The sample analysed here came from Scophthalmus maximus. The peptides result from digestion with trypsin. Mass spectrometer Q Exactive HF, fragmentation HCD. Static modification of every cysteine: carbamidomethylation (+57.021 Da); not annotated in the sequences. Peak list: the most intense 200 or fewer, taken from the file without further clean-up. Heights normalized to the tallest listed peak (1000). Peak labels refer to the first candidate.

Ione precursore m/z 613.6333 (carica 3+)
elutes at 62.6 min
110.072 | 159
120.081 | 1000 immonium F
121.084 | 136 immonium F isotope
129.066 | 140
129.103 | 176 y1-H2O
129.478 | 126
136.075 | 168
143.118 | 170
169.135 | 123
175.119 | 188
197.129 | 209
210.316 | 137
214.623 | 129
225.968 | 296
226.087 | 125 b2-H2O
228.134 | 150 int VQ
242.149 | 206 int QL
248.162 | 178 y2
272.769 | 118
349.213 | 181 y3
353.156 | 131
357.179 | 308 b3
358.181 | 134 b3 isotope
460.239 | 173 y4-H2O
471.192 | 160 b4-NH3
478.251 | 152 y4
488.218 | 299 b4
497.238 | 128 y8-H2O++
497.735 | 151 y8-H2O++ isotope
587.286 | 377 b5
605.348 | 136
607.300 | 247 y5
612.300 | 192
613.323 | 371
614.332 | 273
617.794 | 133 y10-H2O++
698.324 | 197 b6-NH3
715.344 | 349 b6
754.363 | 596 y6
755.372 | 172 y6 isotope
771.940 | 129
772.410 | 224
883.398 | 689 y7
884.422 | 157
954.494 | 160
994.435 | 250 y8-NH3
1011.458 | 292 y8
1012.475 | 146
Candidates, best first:
* QDLMVQLQEFEETTK | 99%
Modified residues: none
Monoisotopic mass: 1837.8768 Da
Error: +0.7 ppm
Bonds covered: 11 of 14
Residues the ladder does not order: Q1-L3, T14-K15